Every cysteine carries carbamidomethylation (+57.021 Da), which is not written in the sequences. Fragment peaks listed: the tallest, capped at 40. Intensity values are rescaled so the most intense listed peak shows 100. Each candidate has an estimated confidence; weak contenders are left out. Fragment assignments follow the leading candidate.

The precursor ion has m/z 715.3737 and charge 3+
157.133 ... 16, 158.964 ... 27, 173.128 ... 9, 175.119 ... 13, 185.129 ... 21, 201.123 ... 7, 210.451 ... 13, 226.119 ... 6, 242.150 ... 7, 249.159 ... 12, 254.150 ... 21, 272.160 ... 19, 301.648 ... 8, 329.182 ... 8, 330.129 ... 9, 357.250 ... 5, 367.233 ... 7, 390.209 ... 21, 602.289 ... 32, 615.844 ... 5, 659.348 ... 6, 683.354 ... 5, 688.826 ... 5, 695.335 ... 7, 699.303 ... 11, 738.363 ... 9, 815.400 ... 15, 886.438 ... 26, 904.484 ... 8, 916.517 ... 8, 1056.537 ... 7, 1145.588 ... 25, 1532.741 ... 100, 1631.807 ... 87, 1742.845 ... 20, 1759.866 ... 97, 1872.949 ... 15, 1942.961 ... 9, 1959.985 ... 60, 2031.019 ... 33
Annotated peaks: none made
Match: unidentified
Precursor neutral mass: 2143.099 Da

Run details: The sample derives from Nitrososphaera viennensis EN76. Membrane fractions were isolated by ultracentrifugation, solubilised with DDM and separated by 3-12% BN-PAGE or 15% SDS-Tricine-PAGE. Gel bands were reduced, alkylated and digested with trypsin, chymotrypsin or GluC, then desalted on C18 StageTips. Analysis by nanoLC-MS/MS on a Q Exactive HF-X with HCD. Sample details: strain: EN76; material: membrane fraction; medium: freshwater medium with ammonium chloride and pyruvate; setting: continuous bioreactor culture; extract: n-dodecyl-beta-D-maltoside solubilised membrane proteins, gel bands. Peptides were generated by digestion with trypsin. Note that fragments of known charge are reported as if singly charged.